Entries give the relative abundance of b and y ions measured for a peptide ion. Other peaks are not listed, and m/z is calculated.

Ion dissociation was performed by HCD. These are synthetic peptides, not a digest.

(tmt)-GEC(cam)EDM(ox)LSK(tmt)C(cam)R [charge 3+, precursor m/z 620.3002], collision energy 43
1) (175.119,38) y1
2) (287.192,11) b1
3) (335.150,10) y2
4) (346.707,15) y3++
5) (390.223,13) y4++
6) (416.234,38) b2
7) (446.765,17) y5++
8) (520.283,5) y6++
9) (576.265,36) b3
10) (577.797,1) y7++
11) (692.407,2) y3
12) (705.307,22) b4
13) (722.333,5) y9++
14) (779.440,8) y4
15) (820.334,100) b5
16) (842.891,1) b10++
17) (892.524,3) y5

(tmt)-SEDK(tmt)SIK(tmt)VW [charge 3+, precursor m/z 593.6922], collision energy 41
1) (205.097,8) y1
2) (304.166,4) y2
3) (317.202,18) b1
4) (446.245,22) b2
5) (459.768,8) b4++
6) (503.284,32) b5++
7) (559.827,29) b6++
8) (561.272,100) b3
9) (609.902,45) y6++
10) (661.423,54) y3
11) (667.416,9) y7++
12) (731.937,8) y8++
13) (738.455,2) b7++
14) (774.508,10) y4
15) (861.540,15) y5
16) (918.530,5) b4
17) (1005.562,8) b5
18) (1118.646,6) b6

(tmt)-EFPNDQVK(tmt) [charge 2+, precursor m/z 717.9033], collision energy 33
1) (359.213,100) b1
2) (376.276,59) y1
3) (465.266,9) y6++
4) (475.344,16) y2
5) (506.281,70) b2
6) (538.801,11) y7++
7) (603.403,55) y3
8) (832.404,36) b5
9) (929.525,39) y6
10) (960.462,8) b6
11) (1059.531,7) b7
12) (1076.594,13) y7

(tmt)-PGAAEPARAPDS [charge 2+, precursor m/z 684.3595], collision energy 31
1) (318.130,11) y3
2) (384.244,3) b2
3) (389.167,4) y4
4) (455.282,7) b3
5) (490.280,22) b8++
6) (525.798,12) b9++
7) (526.319,9) b4
8) (545.268,1) y5
9) (574.325,1) b10++
10) (631.838,100) b11++
11) (655.361,31) b5
12) (713.358,24) y7
13) (823.451,3) b7
14) (842.400,3) y8
15) (913.437,4) y9
16) (984.474,1) y10
17) (1041.496,3) y11

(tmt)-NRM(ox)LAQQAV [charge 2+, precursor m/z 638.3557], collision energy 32
1) (118.086,8) y1
2) (189.123,14) y2
3) (317.182,9) y3
4) (344.213,6) b1
5) (380.720,6) b4++
6) (416.239,9) b5++
7) (445.241,3) y4
8) (480.268,24) b6++
9) (500.314,6) b2
10) (516.278,3) y5
11) (544.298,100) b7++
12) (579.816,92) b8++
13) (760.434,3) b4
14) (831.471,6) b5
15) (959.529,12) b6
16) (1087.588,2) b7

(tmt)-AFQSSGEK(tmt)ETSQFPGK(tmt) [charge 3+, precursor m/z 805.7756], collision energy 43
1) (265.679,4) y3++
2) (301.207,64) b1
3) (376.276,33) y1
4) (433.297,17) y2
5) (448.276,28) b2
6) (530.350,100) y3
7) (576.334,21) b3
8) (647.364,4) b8++
9) (663.366,9) b4
10) (677.418,19) y4
11) (711.885,7) b9++
12) (740.432,2) y9++
13) (750.398,5) b5
14) (762.409,3) b10++
15) (805.477,3) y5
16) (805.925,4) b11++
17) (807.420,4) b6
18) (833.464,1) y11++
19) (869.954,6) b12++
20) (892.509,4) y6
21) (920.496,2) y13++
22) (936.462,10) b7
23) (943.488,1) b13++
24) (993.557,4) y7
25) (1122.599,2) y8

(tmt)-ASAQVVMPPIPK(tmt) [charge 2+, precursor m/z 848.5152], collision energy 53
1) (301.207,39) b1
2) (376.276,21) y1
3) (388.239,49) b2
4) (459.276,52) b3
5) (473.328,59) y2
6) (587.335,100) b4
7) (683.465,1) y4
8) (686.403,29) b5
9) (785.472,8) b6

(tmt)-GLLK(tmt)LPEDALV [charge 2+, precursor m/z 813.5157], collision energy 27
1) (287.192,1) b1
2) (400.276,4) b2
3) (492.355,17) b5++
4) (513.360,4) b3
5) (605.402,15) b7++
6) (643.330,10) y6
7) (662.916,100) b8++
8) (698.434,43) b9++
9) (754.976,98) b10++
10) (756.414,4) y7
11) (870.618,4) b4
12) (983.702,10) b5
13) (1113.672,3) y8
14) (1226.756,2) y9

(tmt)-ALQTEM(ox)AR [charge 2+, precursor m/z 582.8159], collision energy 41
1) (175.119,98) y1
2) (246.156,39) y2
3) (301.207,87) b1
4) (393.191,3) y3
5) (414.291,75) b2
6) (542.350,93) b3
7) (643.398,61) b4
8) (772.440,100) b5

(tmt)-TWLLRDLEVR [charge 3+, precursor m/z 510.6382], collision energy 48
1) (175.119,100) y1
2) (274.187,82) y2
3) (331.218,53) b1
4) (394.225,2) y6++
5) (403.230,10) y3
6) (450.287,5) b5++
7) (507.309,6) y8++
8) (507.800,45) b6++
9) (516.314,38) y4
10) (517.297,65) b2
11) (564.342,5) b7++
12) (600.348,3) y9++
13) (628.864,8) b8++
14) (630.381,28) b3
15) (631.341,17) y5
16) (743.465,6) b4

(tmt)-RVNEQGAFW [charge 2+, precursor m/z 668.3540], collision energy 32
1) (205.097,44) y1
2) (352.166,37) y2
3) (364.716,12) b4++
4) (386.271,6) b1
5) (428.746,16) b5++
6) (457.256,50) b6++
7) (480.224,1) y4
8) (485.340,3) b2
9) (492.775,100) b7++
10) (566.309,70) b8++
11) (599.383,6) b3
12) (728.425,14) b4
13) (856.484,11) b5
14) (913.505,25) b6
15) (984.542,72) b7
16) (1131.611,29) b8

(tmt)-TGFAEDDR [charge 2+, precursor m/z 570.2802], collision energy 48
1) (175.119,100) y1
2) (290.146,100) y2
3) (331.218,12) b1
4) (388.239,19) b2
5) (405.173,9) y3
6) (534.215,2) y4
7) (535.308,31) b3
8) (605.253,3) y5
9) (606.345,13) b4
10) (735.387,5) b5
11) (809.342,4) y7
12) (850.414,5) b6
13) (965.441,3) b7